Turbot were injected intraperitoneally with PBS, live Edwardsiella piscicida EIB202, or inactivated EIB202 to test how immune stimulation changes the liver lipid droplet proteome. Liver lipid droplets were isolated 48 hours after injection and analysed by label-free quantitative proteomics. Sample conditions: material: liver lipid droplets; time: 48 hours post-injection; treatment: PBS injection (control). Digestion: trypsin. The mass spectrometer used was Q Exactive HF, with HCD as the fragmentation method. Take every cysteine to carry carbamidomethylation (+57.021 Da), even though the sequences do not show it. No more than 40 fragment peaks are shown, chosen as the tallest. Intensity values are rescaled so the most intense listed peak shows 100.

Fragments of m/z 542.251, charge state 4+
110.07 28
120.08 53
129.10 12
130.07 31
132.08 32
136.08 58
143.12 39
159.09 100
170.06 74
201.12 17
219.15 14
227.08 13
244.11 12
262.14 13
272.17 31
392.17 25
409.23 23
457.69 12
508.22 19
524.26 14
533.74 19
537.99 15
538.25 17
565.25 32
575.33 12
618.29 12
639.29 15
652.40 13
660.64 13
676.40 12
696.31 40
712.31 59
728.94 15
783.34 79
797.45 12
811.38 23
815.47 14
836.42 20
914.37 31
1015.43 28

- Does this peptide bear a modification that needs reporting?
  The answer is no.

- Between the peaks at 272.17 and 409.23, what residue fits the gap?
  The distance between the peaks is 137.06, which fits the residue mass of histidine (H), 137.06.

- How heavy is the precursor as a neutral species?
  In daltons, 2164.975, from (m/z − 1.00728) × 4.

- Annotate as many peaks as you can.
  110.07 -> immonium H, 159.09 -> immonium W, 201.12 -> TV internal, 244.11 -> b2, 272.17 -> y2, 392.17 -> y7++, 409.23 -> y3, 457.69 -> y8++, 508.22 -> y9++, 524.26 -> y4, 537.99 -> precursor-NH3++++, 538.25 -> precursor-NH3++++ M+1, 639.29 -> y5, 660.64 -> y18+++, 696.31 -> y6, 783.34 -> y7, 1015.43 -> y9

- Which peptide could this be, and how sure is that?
  WGAVDWHTVVTMSGDDHPR
P(correct): 99%
Further peaks fit a co-eluting peptide: EKPLALYVFTSDDK [z=3] - 262.14 -> y2, 565.25 -> y5, 652.40 -> b6, 712.31 -> y6, 815.47 -> b7